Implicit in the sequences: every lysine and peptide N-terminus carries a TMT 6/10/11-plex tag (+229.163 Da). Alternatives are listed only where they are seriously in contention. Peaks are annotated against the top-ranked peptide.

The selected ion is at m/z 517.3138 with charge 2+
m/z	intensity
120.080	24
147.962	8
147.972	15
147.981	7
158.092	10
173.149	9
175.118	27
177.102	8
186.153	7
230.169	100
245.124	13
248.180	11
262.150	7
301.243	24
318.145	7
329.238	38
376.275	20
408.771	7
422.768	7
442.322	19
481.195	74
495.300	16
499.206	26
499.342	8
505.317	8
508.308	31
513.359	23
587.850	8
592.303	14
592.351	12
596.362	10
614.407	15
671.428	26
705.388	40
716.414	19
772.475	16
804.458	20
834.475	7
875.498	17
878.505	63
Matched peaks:
* 230.169 = intact tag
* 705.388 = y7
* 329.238 = b1
* 508.308 = precursor-H2O^2
* 175.118 = y1
* 671.428 = b5
* 301.243 = a1
* 513.359 = b3
* 442.322 = b2
* 772.475 = b6
* 614.407 = b4
* 592.303 = y6
* 245.124 = y2-NH3
* 158.092 = y1-NH3
* 262.150 = y2
Matches:
1) VLATGTSR, high
Theoretical neutral mass: 1032.6130 Da
Bonds covered: 7 of 7
From protein: Rab11 family-interacting protein 5 (RAB11FIP5, A0A8C0Z0N8)
Location: 412-419
Taxon: Canis lupus
Residues whose order the peaks leave open: none

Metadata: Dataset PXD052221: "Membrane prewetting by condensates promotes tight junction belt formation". Sample origin: Canis lupus familiaris. Sample conditions: strain: MDCK-II. Digestion of the proteins employed trypsin. The data come from Orbitrap Fusion Lumos.